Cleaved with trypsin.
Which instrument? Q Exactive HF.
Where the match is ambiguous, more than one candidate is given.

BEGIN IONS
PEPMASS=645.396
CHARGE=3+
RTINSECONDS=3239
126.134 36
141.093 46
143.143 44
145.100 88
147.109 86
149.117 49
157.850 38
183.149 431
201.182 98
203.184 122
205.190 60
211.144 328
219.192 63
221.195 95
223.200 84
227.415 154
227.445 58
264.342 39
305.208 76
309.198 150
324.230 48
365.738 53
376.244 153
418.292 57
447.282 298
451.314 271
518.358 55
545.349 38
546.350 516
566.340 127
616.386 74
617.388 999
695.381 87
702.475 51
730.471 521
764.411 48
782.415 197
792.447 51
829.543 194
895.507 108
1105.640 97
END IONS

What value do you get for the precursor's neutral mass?
1933.166 Da, the result of (m/z minus 1.00728) times 3.

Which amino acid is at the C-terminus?
Lysine, symbol K.

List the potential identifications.
[iTRAQ8plex]-AAVAIVPLLSEDK[iTRAQ8plex] (99%)

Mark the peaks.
{"451.314": "y1", "566.340": "y2", "695.381": "y3", "782.415": "y4", "895.507": "y5", "1105.640": "y7", "376.244": "b1", "447.282": "b2", "546.350": "b3", "617.388": "b4", "730.471": "b5", "829.543": "b6", "764.411": "y4-H2O", "518.358": "a3", "702.475": "a5", "183.149": "int. PL-CO", "211.144": "int. PL", "305.208": "cleaved tag"}

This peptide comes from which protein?
C3H1-type domain-containing protein (A0A8C2XTK0), residues 706 to 718 (not unique: other genes encoding it, 1).

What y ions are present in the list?
y1, y2, y3, y4, y5 and y7.

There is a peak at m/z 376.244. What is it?
Peak at m/z 376.244, assigned b1: the first residue (A), charge 1+.

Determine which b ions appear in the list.
b1, b2, b3, b4, b5 and b6.